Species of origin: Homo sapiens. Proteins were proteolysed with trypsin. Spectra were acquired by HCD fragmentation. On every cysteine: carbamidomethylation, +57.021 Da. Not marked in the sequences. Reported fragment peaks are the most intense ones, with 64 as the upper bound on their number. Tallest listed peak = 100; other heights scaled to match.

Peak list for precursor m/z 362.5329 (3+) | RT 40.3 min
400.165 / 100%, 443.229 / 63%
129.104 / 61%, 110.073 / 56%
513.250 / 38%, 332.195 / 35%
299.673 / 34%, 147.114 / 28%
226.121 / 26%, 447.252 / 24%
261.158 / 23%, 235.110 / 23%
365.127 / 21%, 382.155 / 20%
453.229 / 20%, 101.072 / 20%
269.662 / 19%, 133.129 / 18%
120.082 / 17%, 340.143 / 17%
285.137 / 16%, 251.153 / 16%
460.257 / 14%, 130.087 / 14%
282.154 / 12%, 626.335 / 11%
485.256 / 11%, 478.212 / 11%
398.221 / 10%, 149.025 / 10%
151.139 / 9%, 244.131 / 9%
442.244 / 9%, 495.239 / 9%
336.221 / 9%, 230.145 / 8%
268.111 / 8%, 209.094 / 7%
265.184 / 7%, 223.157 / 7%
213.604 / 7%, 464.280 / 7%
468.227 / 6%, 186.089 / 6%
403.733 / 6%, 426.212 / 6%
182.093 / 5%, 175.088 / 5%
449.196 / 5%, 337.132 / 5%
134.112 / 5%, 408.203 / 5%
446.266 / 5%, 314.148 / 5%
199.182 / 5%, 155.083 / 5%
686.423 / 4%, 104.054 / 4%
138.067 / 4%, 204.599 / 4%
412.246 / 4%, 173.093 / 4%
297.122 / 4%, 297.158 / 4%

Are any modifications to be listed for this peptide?
No, there is none to report.

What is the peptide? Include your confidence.
DFHLIQANK, probability 85%; alternatively something unlisted, probability 15%

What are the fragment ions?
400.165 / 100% b3, 443.229 / 63% y4-NH3
129.104 / 61% y1-H2O, 110.073 / 56% H immonium
513.250 / 38% b4, 332.195 / 35% y3
299.673 / 34% ?, 147.114 / 28% y1
226.121 / 26% ?, 447.252 / 24% ?
261.158 / 23% y2, 235.110 / 23% a2
365.127 / 21% ?, 382.155 / 20% b3-H2O
453.229 / 20% ?, 101.072 / 20% Q immonium
269.662 / 19% ?, 133.129 / 18% ?
120.082 / 17% F immonium, 340.143 / 17% ?
285.137 / 16% internal-FH, 251.153 / 16% internal-HL
460.257 / 14% y4, 130.087 / 14% y1-NH3
282.154 / 12% ?, 626.335 / 11% b5
485.256 / 11% a4, 478.212 / 11% ?
398.221 / 10% internal-FHL, 149.025 / 10% ?
151.139 / 9% ?, 244.131 / 9% y2-NH3
442.244 / 9% y4-H2O, 495.239 / 9% b4-H2O
336.221 / 9% ?, 230.145 / 8% ?
268.111 / 8% ?, 209.094 / 7% ?
265.184 / 7% ?, 223.157 / 7% internal-HL-CO
213.604 / 7% ?, 464.280 / 7% ?
468.227 / 6% ?, 186.089 / 6% internal-AN
403.733 / 6% y7-NH3^2+, 426.212 / 6% ?
182.093 / 5% ?, 175.088 / 5% ?
449.196 / 5% ?, 337.132 / 5% ?
134.112 / 5% ?, 408.203 / 5% ?
446.266 / 5% ?, 314.148 / 5% internal-QAN
199.182 / 5% ?, 155.083 / 5% ?
686.423 / 4% y6, 104.054 / 4% ?
138.067 / 4% ?, 204.599 / 4% ?
412.246 / 4% y7^2+, 173.093 / 4% ?
297.122 / 4% ?, 297.158 / 4% ?